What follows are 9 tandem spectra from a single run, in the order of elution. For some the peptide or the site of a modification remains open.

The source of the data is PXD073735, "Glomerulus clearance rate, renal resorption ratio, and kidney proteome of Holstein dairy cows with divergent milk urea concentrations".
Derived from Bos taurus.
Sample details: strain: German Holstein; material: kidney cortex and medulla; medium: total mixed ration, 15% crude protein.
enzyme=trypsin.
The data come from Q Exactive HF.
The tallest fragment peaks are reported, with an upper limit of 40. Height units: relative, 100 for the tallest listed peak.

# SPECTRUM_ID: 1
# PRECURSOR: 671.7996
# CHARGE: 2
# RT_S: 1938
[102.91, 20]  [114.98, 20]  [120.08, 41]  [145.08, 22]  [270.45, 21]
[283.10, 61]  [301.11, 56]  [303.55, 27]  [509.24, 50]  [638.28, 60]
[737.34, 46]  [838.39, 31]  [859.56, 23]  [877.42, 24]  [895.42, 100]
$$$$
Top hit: EGNFGTVEGAM[Dioxidation]AK
Estimated confidence: probable
Theoretical neutral mass: 1341.5871 Da | Species: Bos taurus | Order not fixed by the main ion series: E1-N3, G9-K13
Peaks accounted for: 120.08 is immonium F; 283.10 is b3-18; 301.11 is b3; 509.24 is y5; 638.28 is y6; 737.34 is y7; 838.39 is y8; 877.42 is y9-18; 895.42 is y9

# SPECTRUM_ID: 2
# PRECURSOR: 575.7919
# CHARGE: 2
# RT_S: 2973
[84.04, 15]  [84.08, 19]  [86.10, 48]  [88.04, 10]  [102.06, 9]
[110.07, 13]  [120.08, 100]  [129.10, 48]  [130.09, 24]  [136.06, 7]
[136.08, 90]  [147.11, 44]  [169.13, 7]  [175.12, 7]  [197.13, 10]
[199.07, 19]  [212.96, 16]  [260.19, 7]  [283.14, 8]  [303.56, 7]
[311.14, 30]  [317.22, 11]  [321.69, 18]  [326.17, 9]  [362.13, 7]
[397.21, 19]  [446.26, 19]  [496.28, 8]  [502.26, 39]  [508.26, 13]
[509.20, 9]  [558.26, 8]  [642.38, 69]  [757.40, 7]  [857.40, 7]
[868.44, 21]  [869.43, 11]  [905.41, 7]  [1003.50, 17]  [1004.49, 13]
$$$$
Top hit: FYT[Dehydrated]DPVEAVK
Estimated confidence: probable
Could also be: FYTD[Dehydrated]PVEAVK [unlikely]
Theoretical neutral mass: 1149.5706 Da | Species: Bos taurus | Order not fixed by the main ion series: P5-V6
Peaks accounted for (top candidate): 84.04 is immonium E-18; 84.08 is immonium K-17; 88.04 is immonium D; 102.06 is immonium E; 120.08 is immonium F; 129.10 is y1-18; 130.09 is y1-17; 136.08 is immonium Y; 147.11 is y1; 169.13 is int PV-28; 197.13 is int PV; 199.07 is int T[Dehydrated]D; 283.14 is a2; 311.14 is b2; 317.22 is y3; 321.69 is y6^2; 326.17 is int PVE; 362.13 is int YT[Dehydrated]D; 397.21 is int PVEA; 446.26 is y4; 496.28 is int PVEAV; 502.26 is y9^2; 509.20 is b4; 642.38 is y6; 757.40 is y7; 905.41 is b8; 1003.50 is y9

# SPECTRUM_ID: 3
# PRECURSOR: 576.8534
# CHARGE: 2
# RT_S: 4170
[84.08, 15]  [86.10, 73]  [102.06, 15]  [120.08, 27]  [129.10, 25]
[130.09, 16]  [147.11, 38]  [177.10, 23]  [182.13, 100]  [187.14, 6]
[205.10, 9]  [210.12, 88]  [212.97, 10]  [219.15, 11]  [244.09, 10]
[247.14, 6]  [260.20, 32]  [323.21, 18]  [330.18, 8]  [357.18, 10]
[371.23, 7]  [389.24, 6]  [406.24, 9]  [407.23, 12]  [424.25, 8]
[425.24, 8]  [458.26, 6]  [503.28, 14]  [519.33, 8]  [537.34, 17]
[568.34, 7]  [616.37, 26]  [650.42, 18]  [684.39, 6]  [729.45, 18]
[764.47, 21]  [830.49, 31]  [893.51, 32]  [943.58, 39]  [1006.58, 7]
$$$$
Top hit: unknown

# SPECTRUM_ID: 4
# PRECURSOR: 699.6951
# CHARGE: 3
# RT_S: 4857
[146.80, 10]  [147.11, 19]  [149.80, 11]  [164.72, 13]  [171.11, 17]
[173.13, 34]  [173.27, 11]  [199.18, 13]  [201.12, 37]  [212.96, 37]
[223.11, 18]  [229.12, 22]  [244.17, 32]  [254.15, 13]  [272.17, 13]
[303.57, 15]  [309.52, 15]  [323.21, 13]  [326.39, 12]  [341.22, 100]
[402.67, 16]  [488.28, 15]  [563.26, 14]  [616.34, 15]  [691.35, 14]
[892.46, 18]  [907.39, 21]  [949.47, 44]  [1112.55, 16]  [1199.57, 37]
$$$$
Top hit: VALNAVDTISYGEFQFPPK via the M+1 peak
Estimated confidence: confident
Theoretical neutral mass: 2095.0626 Da | Species: Bos taurus | Order not fixed by the main ion series: V1-A2, L3-I9, E13-F14, Q15-F16
Peaks accounted for: 147.11 is y1; 171.11 is b2; 173.13 is int IS-28; 201.12 is int IS; 244.17 is y2; 323.21 is y3-18; 341.22 is y3; 616.34 is y5; 892.46 is y7; 949.47 is y8; 1112.55 is y9; 1199.57 is y10

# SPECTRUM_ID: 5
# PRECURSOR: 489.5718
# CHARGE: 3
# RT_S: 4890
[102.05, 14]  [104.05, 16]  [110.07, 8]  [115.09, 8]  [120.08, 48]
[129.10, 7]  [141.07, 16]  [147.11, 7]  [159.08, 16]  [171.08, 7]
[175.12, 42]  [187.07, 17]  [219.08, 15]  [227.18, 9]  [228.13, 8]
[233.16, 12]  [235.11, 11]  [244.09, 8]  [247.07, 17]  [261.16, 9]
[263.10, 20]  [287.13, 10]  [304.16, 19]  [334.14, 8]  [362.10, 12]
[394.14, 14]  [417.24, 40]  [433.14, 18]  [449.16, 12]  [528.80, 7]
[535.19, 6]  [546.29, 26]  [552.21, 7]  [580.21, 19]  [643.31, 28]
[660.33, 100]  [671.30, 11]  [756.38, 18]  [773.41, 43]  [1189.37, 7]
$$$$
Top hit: ADMDFLLNELER via the M+1 peak
Estimated confidence: confident
Theoretical neutral mass: 1464.6919 Da | Species: Bos taurus | Order not fixed by the main ion series: A1-D2, M3-D4
Peaks accounted for: 102.05 is immonium E; 104.05 is immonium M; 120.08 is immonium F; 159.08 is a2; 175.12 is y1; 187.07 is b2; 219.08 is int DM-28; 227.18 is int LL; 228.13 is int LN; 233.16 is int FL-28; 235.11 is int DF-28; 244.09 is int NE; 247.07 is int DM; 261.16 is int FL; 263.10 is int DF; 287.13 is y2-17; 304.16 is y2; 362.10 is int DMD; 394.14 is int MDF; 417.24 is y3; 433.14 is b4; 546.29 is y4; 552.21 is a5; 580.21 is b5; 643.31 is y5-17; 660.33 is y5; 756.38 is y6-17; 773.41 is y6

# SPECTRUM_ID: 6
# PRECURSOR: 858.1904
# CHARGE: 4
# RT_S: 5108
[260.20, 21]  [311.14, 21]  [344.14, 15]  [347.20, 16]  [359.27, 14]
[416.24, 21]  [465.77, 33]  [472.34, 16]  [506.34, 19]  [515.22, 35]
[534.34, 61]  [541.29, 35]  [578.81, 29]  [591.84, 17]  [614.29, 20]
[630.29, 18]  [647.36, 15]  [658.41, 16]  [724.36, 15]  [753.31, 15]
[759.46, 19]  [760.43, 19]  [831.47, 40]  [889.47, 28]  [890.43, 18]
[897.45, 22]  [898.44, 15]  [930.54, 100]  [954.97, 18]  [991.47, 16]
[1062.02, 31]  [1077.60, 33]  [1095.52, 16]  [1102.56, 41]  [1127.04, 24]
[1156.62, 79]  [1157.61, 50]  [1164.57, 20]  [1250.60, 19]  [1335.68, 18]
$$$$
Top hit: LHLGIPEAVFVEDVDSFM[Oxidation]KQPGNETADIVLK via the M+2 peak
Estimated confidence: probable
Theoretical neutral mass: 3426.7381 Da | Order not fixed by the main ion series: L1-I5, P6-E7, V11-E12, D13-V14, S16-Q20, P21-E24, A26-D27, L30-K31
Peaks accounted for: 260.20 is y2; 344.14 is int VED; 359.27 is y3; 416.24 is b8^2; 465.77 is b9^2; 472.34 is y4; 506.34 is a5; 534.34 is b5; 578.81 is y11^2; 658.41 is y6; 759.46 is y7; 760.43 is b7; 831.47 is b8; 890.43 is b24^3; 897.45 is y16^2; 930.54 is b9; 954.97 is y17^2; 1062.02 is y19^2; 1077.60 is b10; 1156.62 is y11

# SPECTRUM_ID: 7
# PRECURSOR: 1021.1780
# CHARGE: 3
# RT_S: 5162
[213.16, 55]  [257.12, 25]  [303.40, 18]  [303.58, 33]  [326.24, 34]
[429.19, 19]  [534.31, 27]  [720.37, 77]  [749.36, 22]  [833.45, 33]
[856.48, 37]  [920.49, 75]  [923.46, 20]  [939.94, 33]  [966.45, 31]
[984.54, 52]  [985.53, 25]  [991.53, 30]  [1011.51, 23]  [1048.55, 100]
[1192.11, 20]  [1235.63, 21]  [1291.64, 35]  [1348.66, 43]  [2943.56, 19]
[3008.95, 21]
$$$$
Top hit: VLLFGDSITQFSFQQGGWGASLADM[Oxidation]LVR via the M+2 peak
Estimated confidence: unlikely
Could also be: VLLFGDSITQ[Deamidated]FSFQQGGWGASLADM[Oxidation]LVR via the M+1 peak [unlikely]; VLLFGDSITQFSFQ[Deamidated]QGGWGASLADM[Oxidation]LVR via the M+1 peak [unlikely]; VLLFGDSITQFSFQQ[Deamidated]GGWGASLADM[Oxidation]LVR via the M+1 peak [unlikely]
Species: Bos taurus
Peaks accounted for (top candidate): 213.16 is b2; 257.12 is int QQ; 326.24 is b3; 534.31 is y4; 720.37 is y6; 833.45 is y7; 856.48 is y8-64; 920.49 is y8; 984.54 is y10-64; 991.53 is y9; 1048.55 is y10; 1291.64 is y12; 1348.66 is y13

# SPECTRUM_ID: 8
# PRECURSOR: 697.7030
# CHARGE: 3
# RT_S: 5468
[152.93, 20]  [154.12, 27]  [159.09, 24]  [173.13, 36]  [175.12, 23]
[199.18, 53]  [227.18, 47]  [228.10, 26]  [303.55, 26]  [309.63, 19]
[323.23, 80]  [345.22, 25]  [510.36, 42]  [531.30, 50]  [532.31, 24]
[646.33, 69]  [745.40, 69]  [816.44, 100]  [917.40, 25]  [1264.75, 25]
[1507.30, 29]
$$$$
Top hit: LILDSGVSMTGSIAVDWIGR via the M+1 peak
Estimated confidence: probable
Theoretical neutral mass: 2089.0878 Da | Species: Bos taurus | Order not fixed by the main ion series: L3-I13, I18-G19
Peaks accounted for: 159.09 is immonium W; 175.12 is y1; 199.18 is a2; 227.18 is b2; 345.22 is y3; 531.30 is y4; 646.33 is y5; 745.40 is y6; 816.44 is y7

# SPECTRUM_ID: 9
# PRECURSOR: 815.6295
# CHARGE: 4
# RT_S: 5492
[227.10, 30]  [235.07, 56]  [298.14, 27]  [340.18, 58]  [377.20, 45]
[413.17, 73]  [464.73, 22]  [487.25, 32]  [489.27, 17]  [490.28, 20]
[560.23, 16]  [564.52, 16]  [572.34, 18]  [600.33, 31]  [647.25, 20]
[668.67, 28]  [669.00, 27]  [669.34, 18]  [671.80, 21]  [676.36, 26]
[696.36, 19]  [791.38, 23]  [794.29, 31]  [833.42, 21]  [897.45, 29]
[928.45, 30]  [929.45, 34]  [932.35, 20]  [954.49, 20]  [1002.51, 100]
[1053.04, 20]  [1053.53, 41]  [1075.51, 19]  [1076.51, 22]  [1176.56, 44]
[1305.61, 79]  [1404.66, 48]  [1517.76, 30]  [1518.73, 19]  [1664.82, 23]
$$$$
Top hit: SM[Oxidation]PEADFSSWTPLEFLVETFHDWITEK via the M+1 peak
Estimated confidence: confident
Theoretical neutral mass: 3257.4903 Da | Species: Bos taurus | Order not fixed by the main ion series: S1-M2, P3-F7, S8-W10, P12-L13, T25-K27
Peaks accounted for: 227.10 is int PE; 235.07 is b2; 298.14 is int PEA; 340.18 is int PLE; 377.20 is y3; 413.17 is int PEAD; 464.73 is y7^2; 487.25 is int PLEF; 489.27 is int EFLV; 490.28 is y4; 560.23 is int PEADF; 600.33 is int PLEFL; 668.67 is y16^3; 676.36 is y5; 791.38 is y6; 794.29 is b7; 897.45 is y14^2; 928.45 is y7; 929.45 is y7 M+1; 1002.51 is y16^2; 1053.04 is y17^2; 1075.51 is y8; 1076.51 is y8 M+1; 1176.56 is y9; 1305.61 is y10; 1404.66 is y11; 1517.76 is y12; 1664.82 is y13